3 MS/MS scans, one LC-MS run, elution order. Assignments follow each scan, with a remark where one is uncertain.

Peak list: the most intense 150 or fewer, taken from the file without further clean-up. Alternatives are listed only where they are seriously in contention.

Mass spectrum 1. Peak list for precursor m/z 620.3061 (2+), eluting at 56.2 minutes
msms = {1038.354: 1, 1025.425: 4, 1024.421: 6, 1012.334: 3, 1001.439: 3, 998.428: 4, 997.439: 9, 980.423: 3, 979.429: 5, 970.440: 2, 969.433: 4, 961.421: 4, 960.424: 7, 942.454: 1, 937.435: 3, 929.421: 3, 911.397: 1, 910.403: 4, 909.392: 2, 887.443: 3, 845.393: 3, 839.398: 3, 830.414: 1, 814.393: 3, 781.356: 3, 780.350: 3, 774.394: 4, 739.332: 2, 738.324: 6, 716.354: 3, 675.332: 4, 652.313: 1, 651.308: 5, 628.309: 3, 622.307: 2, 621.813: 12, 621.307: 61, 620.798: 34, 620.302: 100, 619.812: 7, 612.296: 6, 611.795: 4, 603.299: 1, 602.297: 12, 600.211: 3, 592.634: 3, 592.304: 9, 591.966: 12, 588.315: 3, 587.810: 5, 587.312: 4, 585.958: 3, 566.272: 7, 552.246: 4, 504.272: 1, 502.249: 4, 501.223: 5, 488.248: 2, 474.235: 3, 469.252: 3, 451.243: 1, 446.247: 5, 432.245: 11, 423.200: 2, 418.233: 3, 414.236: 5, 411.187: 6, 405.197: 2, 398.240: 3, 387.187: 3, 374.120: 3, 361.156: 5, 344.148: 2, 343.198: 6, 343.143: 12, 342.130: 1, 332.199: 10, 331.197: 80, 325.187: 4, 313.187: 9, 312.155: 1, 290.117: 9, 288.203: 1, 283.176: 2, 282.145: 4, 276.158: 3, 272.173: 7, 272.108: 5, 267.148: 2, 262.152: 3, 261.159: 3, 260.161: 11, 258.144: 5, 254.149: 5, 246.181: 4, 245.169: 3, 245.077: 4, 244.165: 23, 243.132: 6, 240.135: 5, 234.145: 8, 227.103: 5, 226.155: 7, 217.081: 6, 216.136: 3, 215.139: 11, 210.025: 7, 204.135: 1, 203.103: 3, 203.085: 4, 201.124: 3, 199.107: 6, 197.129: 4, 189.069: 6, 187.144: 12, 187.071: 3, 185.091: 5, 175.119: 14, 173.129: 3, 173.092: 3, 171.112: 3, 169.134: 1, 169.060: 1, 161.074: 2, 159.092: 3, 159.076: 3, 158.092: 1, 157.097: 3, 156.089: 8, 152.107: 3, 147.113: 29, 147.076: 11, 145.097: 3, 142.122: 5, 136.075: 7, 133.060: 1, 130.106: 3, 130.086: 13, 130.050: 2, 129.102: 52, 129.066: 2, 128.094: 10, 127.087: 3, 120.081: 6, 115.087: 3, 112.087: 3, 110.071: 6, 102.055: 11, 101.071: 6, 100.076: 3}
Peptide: ELSEYN(+0.98)ATAIK [0.40] or FFRNGDTASPK [0.05]
Another sequence also explains some of the peaks.
Peak identities (first sequence):
- 102.055: a1
- 129.102: y1-H2O
- 130.086: y1-NH3
- 130.106: y1-H2O isotope
- 136.075: immonium Y
- 147.113: y1
- 215.139: a2
- 243.132: b2
- 312.155: b3-H2O
- 611.795: precursor-NH3^2
- 612.296: precursor-NH3^2 isotope
- 909.392: b8
Further peaks fit a co-eluting peptide: LTDEEVEM(+15.99)TR (2+, m/z 619.78): y1 175.119, y3 423.200, y4 552.246, y6 780.350, y8 1024.421

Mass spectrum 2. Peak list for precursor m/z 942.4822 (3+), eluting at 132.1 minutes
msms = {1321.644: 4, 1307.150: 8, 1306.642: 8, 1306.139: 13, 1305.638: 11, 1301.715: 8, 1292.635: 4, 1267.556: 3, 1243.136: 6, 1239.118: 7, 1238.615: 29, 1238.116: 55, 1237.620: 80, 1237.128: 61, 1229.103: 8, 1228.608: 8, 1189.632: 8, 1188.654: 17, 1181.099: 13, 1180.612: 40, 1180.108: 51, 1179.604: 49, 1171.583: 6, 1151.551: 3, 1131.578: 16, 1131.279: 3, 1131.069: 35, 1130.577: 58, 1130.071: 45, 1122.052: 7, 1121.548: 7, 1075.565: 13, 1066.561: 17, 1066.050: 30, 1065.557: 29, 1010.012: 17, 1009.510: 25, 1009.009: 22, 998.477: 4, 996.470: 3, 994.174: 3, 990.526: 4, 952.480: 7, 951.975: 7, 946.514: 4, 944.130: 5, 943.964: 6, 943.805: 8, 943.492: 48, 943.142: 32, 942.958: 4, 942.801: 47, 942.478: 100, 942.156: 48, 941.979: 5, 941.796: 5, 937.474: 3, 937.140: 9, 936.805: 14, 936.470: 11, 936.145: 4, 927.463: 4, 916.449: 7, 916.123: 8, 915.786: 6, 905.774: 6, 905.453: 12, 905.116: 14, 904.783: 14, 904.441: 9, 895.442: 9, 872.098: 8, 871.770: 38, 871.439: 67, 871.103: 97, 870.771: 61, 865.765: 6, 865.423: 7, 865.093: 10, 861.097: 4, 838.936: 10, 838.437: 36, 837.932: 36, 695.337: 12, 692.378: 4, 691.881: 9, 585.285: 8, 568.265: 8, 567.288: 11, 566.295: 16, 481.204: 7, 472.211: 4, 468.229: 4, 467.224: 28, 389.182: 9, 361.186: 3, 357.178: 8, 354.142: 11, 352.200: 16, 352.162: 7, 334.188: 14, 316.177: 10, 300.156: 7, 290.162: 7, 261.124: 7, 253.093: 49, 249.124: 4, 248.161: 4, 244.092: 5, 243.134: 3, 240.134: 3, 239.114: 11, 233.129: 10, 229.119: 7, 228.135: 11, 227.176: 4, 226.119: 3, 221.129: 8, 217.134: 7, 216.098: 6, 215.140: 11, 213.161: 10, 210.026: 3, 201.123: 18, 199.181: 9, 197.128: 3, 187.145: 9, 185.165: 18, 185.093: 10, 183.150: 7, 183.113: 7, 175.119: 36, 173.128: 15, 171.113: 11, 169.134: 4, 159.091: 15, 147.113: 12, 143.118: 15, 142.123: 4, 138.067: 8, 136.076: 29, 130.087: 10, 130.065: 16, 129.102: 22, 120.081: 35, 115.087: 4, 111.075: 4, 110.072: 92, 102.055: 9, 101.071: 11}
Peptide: LTHDVELNLDYERYNSQLLSFVR picked at isotope +1 [0.90]
Peak identities:
- 101.071: immonium Q
- 102.055: immonium E
- 110.072: immonium H
- 111.075: immonium H isotope
- 120.081: immonium F
- 136.076: immonium Y
- 173.128: int LS-CO
- 175.119: y1
- 183.113: int LS-H2O
- 187.145: a2
- 197.128: b2-H2O
- 199.181: int LL-CO
- 201.123: int LS
- 215.140: b2
- 216.098: int SQ
- 227.176: int LL
- 228.135: int LN
- 229.119: int VE
- 239.114: int TH
- 243.134: int EL
- 253.093: int HD
- 334.188: b3-H2O
- 352.162: int HDV
- 352.200: b3
- 354.142: int THD
- 357.178: int ELN
- 467.224: b4
- 468.229: b4 isotope
- 481.204: int HDVE
- 566.295: b5
- 567.288: b10-NH3^2
- 691.881: y11^2
- 692.378: y11^2 isotope
- 695.337: b6
- 837.932: y13^2
- 838.437: y13^2 isotope
- 838.936: y13^2 2nd isotope
- 870.771: y21^3
- 871.103: y21^3 isotope
- 871.439: y21^3 2nd isotope
- 871.770: y21^3 3rd isotope
- 895.442: y14^2
- 904.441: b8-H2O
- 936.145: precursor-H2O^3
- 936.470: precursor-NH3^3
- 936.805: precursor-NH3^3 isotope
- 937.140: precursor-NH3^3 2nd isotope
- 937.474: precursor-NH3^3 3rd isotope
- 951.975: y15^2
- 952.480: y15^2 isotope
- 1009.009: y16^2
- 1009.510: y16^2 isotope
- 1010.012: y16^2 2nd isotope
- 1065.557: y17^2
- 1066.050: y17^2 isotope
- 1066.561: y17^2 2nd isotope
- 1121.548: y18-NH3^2
- 1122.052: y18-NH3^2 isotope
- 1130.071: y18^2
- 1130.577: y18^2 isotope
- 1131.069: y18^2 2nd isotope
- 1131.578: y18^2 3rd isotope
- 1179.604: y19^2
- 1180.108: y19^2 isotope
- 1180.612: y19^2 2nd isotope
- 1228.608: y20-NH3^2
- 1229.103: y20-NH3^2 isotope
- 1237.128: y20^2
- 1237.620: y20^2 isotope
- 1238.116: y20^2 2nd isotope
- 1238.615: y20^2 3rd isotope
- 1305.638: y21^2
- 1306.139: y21^2 isotope
- 1306.642: y21^2 2nd isotope
- 1307.150: y21^2 3rd isotope

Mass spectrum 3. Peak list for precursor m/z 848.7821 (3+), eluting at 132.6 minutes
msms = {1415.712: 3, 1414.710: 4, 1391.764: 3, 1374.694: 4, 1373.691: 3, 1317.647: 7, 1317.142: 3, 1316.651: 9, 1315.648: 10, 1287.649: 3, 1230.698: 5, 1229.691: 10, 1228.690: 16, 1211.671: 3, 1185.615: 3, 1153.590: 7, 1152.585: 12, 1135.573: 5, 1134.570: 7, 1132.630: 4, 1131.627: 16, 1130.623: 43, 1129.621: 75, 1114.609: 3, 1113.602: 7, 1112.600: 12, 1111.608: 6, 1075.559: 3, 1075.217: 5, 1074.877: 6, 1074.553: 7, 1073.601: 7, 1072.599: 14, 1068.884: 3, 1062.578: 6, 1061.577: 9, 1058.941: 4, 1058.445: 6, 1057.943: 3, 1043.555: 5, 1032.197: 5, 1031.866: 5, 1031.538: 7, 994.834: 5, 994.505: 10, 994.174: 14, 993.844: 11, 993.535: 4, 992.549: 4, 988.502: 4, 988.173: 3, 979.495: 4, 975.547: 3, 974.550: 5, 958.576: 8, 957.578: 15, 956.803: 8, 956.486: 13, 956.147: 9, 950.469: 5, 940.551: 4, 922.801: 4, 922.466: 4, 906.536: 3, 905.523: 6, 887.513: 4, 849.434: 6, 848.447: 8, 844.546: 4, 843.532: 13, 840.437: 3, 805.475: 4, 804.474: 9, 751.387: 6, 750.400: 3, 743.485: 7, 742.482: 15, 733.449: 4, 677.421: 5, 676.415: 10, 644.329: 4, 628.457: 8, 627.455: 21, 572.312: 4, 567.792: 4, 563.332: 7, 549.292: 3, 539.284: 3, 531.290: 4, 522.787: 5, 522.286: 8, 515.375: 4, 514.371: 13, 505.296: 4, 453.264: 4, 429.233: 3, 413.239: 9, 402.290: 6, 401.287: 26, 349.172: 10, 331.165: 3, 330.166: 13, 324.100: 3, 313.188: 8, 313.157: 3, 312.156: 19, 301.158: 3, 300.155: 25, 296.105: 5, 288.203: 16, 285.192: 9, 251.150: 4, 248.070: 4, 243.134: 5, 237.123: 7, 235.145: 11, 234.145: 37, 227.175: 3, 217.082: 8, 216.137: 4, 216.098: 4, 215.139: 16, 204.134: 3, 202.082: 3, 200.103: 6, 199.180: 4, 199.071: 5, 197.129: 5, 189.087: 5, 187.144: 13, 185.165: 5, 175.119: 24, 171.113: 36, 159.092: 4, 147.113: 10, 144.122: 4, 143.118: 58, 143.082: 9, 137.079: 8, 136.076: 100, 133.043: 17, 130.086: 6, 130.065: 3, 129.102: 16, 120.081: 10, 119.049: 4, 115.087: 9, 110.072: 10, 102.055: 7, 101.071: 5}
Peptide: AAGIIHLGATSC(+57.02)YVGDNTDLIILR picked at isotope +1 [0.90]
Peak identities:
- 110.072: immonium H
- 115.087: a2
- 133.043: immonium C(cam)
- 136.076: immonium Y
- 137.079: immonium Y isotope
- 143.082: b2
- 143.118: int GI-CO
- 144.122: int GI-CO isotope
- 171.113: int GI
- 175.119: y1
- 189.087: int TS
- 199.071: int TD-H2O
- 199.180: int II-CO
- 200.103: b3
- 216.098: int NT
- 217.082: int TD
- 227.175: int II
- 248.070: int SC(+57.02)
- 251.150: int IH
- 285.192: a4
- 288.203: y2
- 296.105: int C(+57.02)Y-CO
- 312.156: int TDL-H2O
- 313.157: int TDL-H2O isotope
- 313.188: b4
- 324.100: int C(+57.02)Y
- 330.166: int TDL
- 401.287: y3
- 402.290: y3 isotope
- 453.264: b10^2
- 514.371: y4
- 515.375: y4 isotope
- 563.332: b6
- 567.792: b12-H2O^2
- 627.455: y5
- 628.457: y5 isotope
- 676.415: b7
- 677.421: b7 isotope
- 742.482: y6
- 743.485: y6 isotope
- 804.474: b9
- 805.475: b9 isotope
- 843.532: y7
- 848.447: precursor^3
- 887.513: b10-H2O
- 905.523: b10
- 940.551: y8-NH3
- 957.578: y8
- 958.576: y8 isotope
- 974.550: b11-H2O
- 975.547: b11-H2O isotope
- 992.549: b11
- 1072.599: y9
- 1073.601: y9 isotope
- 1111.608: y10-H2O
- 1112.600: y10-NH3
- 1113.602: y10-NH3 isotope
- 1114.609: y10-NH3 2nd isotope
- 1129.621: y10
- 1130.623: y10 isotope
- 1131.627: y10 2nd isotope
- 1132.630: y10 3rd isotope
- 1134.570: b12-H2O
- 1135.573: b12-H2O isotope
- 1152.585: b12
- 1153.590: b12 isotope
- 1211.671: y11-NH3
- 1228.690: y11
- 1229.691: y11 isotope
- 1230.698: y11 2nd isotope
- 1287.649: a13
- 1315.648: b13
- 1316.651: b13 isotope
- 1317.647: b13 2nd isotope
- 1391.764: y12
- 1414.710: b14
- 1415.712: b14 isotope

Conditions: Biological source: Homo sapiens. Recorded for this sample: strain: primary erythroid progenitor (CFU-E) cells; material: whole cell lysate; clinical group: healthy donor; treatment: unstimulated, growth factor deprived; method: label-free LC-MS/MS, Q Exactive. Proteins were digested with trypsin. Fragmentation was carried out by HCD.